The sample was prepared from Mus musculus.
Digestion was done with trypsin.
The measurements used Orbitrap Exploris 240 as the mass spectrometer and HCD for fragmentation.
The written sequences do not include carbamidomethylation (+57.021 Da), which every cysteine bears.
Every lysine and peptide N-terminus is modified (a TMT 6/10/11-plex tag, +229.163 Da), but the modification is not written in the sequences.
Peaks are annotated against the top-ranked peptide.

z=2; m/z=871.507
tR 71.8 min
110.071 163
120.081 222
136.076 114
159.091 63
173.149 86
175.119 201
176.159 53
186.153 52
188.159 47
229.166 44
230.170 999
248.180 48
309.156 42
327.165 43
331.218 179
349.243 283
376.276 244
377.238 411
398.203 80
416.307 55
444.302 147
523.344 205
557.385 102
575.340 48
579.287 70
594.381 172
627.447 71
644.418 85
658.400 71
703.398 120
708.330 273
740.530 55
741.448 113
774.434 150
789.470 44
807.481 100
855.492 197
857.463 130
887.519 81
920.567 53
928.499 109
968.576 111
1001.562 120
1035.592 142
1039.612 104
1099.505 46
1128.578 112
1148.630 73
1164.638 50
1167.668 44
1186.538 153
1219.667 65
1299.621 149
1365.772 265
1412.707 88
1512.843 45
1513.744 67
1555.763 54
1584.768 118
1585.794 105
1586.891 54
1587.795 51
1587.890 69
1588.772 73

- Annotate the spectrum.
  y1 +K at 376.28; y2 +F at 523.34; y3 +A at 594.38; y4 +F at 741.45; y5 +N at 855.49; y6 +L at 968.58; y7 +A at 1039.61; y8 +Q at 1167.67; y10 +PT at 1365.77; b1 +F at 377.24; b3 +PT at 575.34; b4 +Q at 703.40; b5 +A at 774.43; b6 +L at 887.52; b7 +N at 1001.56; b8 +F at 1148.63; b9 +A at 1219.67; a1 at 349.24; PTQ-18 internal at 309.16; PTQ internal at 327.17; PTQA internal at 398.20; imm F at 120.08; tag ion at 230.17

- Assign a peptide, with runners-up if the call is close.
  - FPTQALNFAFK	firm, 99%

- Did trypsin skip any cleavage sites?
  Count: 0.

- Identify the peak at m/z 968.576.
  m/z 968.576 = y6; the last 6 residues (LNFAFK), charge 1+.